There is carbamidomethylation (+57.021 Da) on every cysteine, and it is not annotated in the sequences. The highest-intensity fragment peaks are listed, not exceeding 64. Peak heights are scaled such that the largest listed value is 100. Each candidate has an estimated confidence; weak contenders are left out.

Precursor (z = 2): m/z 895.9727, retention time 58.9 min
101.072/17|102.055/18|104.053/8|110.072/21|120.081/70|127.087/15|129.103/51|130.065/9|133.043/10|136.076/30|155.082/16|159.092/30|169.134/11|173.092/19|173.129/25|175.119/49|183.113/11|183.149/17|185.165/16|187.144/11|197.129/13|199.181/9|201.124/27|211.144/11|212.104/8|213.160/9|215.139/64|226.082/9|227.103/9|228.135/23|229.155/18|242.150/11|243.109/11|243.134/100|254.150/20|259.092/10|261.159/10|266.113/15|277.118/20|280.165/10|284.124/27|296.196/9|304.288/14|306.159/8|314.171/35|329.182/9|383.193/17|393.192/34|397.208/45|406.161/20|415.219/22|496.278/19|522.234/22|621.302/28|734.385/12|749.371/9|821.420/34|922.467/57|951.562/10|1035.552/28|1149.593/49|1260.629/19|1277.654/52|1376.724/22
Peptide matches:
#1 LEATVQNLTSLVESMR (prob. 0.99)
Molecular formula: C75H131N21O27S
Error: +3.6 ppm
Share of listed intensity explained: 62%
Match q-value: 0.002
Specificity: one end was not made by the enzyme
Interpreted peaks:
101.072	imm. Q
102.055	imm. E
104.053	imm. M
155.082	internal AT-H2O
173.092	internal AT
173.129	internal TV-CO
175.119	y1
183.113	internal TV-H2O
185.165	internal LV-CO
201.124	internal TV
213.160	internal LV
215.139	a2
228.135	internal VQ
243.109	internal QN
243.134	b2
306.159	y2
314.171	b3
329.182	internal TVQ
393.192	y3
397.208	b4-H2O
415.219	b4
496.278	b5-H2O
522.234	y4
621.302	y5
734.385	y6
821.420	y7
922.467	y8
1035.552	y9
1149.593	y10
1260.629	y11-NH3
1277.654	y11
1376.724	y12

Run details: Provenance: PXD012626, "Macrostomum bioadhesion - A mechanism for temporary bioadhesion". The biological source of the sample is Macrostomum lignano. Experimental condition: strain: DV1. Proteolysis: trypsin. Fragmentation by HCD; spectra measured on Q Exactive.